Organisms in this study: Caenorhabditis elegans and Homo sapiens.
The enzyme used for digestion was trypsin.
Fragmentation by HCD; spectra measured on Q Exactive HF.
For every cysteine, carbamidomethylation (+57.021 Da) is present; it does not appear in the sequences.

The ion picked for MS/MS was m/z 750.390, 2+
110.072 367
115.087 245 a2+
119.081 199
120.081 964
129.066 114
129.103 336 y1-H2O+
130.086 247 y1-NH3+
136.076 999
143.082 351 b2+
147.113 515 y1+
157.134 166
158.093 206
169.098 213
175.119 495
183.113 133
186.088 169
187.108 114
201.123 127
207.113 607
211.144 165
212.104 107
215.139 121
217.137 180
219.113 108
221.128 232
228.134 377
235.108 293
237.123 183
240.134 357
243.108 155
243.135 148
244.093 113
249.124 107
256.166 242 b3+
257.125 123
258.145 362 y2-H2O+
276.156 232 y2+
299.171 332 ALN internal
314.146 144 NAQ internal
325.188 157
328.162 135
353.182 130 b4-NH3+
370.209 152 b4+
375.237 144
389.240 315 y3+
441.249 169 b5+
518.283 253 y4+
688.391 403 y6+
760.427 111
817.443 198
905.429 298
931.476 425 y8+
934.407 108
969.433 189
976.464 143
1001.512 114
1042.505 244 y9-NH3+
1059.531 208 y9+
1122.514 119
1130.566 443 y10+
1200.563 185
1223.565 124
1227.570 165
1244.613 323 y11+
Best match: AALNAQNEGLELEK (99%)
Molecular formula: C63H106N18O24
Calculated mass: 1498.7627 Da
Share of listed intensity explained: 38%
Backbone bonds with an ion: 10 of 13
Precursor neutral mass: 1498.765 Da